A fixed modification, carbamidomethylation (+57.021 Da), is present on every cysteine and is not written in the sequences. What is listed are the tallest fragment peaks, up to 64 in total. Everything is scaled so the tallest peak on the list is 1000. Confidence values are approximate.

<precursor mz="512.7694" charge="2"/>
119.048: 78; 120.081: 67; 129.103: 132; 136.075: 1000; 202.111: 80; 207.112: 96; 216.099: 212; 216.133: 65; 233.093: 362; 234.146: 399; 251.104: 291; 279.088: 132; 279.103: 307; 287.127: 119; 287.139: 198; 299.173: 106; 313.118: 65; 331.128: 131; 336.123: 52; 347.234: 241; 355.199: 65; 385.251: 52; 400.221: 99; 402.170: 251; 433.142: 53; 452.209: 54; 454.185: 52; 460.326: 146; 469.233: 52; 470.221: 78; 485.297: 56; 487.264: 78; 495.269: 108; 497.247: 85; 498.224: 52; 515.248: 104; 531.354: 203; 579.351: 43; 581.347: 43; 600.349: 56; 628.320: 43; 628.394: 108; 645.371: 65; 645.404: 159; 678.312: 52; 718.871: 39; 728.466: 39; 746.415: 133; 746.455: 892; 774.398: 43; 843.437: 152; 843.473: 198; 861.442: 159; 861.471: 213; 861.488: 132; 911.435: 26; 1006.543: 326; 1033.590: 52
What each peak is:
y2 +SK 234.15
y3 +L 347.23
y4 +L 460.33
y5 +A 531.35
y6 +N 645.40
y7 +T 746.46
y8 +D 861.47
b2 +YD 279.10
b6 678.31
y1-H2O 129.10
y2-H2O 216.13
y8-H2O 843.47
a2 251.10
TN internal 216.10
TNA internal 287.14
NAL internal 299.17
DTN-H2O internal 313.12
DTN internal 331.13
ALLS internal 385.25
TNAL internal 400.22
immonium Y 136.08
Top hit: YDTNALLSK (confidence 99%)
Elemental formula: C45H73N11O16; Calculated monoisotopic mass: 1023.5237 Da; Measured neutral mass: 1023.524 Da

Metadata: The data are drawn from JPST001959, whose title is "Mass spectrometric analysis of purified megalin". Organism(s): Rattus rattus. Megalin was purified from rat tissue and analysed by mass spectrometry to identify co-purified proteins that may be endogenous ligands. The study consists of a single run of the purified megalin preparation. Sample details: extract: purified megalin with co-purified proteins. Digestion: trypsin. Spectra were acquired on TripleTOF 5600.